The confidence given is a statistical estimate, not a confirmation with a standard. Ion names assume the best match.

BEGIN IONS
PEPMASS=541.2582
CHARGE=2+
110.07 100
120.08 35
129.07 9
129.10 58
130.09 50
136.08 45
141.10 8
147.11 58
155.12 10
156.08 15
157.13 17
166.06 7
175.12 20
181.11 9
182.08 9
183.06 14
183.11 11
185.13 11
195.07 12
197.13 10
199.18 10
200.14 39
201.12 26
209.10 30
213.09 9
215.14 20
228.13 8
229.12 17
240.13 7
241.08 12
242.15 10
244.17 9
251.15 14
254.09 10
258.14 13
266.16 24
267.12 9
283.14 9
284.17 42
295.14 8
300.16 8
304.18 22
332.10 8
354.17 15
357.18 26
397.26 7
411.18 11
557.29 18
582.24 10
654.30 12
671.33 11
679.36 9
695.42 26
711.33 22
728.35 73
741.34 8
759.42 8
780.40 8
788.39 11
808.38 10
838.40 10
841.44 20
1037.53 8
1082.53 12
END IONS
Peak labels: y1+ = 147.11; y2+ = 284.17; y3+ = 397.26; y4+ = 557.29; y5+ = 671.33; y6+ = 728.35; y7+ = 841.44; b2+ = 241.08; b3+ = 354.17; b4+ = 411.18; y1-H2O+ = 129.10; y1-NH3+ = 130.09; y2-H2O+ = 266.16; y5-NH3+ = 654.30; y6-NH3+ = 711.33; a2+ = 213.09; ELG internal = 300.16; GNC(cam) internal = 332.10; immonium H = 110.07
Candidates:
1. (pyro)-QELGNC(cam)IHK, high
Formula: C45H72N14O15S
Calculated monoisotopic mass: 1080.5022 Da
Intensity explained: 46%
Bonds covered: 7 of 8
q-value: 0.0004
Order not fixed by the main ion series: Q1-E2

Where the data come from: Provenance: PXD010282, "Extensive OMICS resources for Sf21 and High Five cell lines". The study's record names Spodoptera frugiperda and Trichoplusia ni. Proteins were digested with trypsin. Note that fragments of known charge are reported as if singly charged.